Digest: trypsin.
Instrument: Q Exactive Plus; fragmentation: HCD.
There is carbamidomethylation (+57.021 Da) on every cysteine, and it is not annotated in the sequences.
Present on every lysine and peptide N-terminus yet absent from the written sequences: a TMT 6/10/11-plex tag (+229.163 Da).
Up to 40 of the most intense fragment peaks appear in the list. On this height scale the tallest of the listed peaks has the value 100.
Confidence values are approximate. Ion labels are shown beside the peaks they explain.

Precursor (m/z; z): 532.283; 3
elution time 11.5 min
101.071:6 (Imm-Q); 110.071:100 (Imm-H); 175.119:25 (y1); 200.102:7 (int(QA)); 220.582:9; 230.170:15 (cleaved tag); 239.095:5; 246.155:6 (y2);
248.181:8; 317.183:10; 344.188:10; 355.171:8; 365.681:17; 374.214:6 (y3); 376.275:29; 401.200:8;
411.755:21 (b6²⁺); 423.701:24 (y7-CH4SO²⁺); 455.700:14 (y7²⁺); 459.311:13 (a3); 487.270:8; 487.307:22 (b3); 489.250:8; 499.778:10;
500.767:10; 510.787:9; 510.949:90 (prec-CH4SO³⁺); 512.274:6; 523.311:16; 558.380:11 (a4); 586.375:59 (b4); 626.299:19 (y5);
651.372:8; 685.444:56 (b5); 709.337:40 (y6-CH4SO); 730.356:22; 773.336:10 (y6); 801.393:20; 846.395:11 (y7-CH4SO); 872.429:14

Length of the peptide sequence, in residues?
Peptide length = 12 residues.

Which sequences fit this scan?
SLGVVHM[+15.9949]DHQAR - almost certain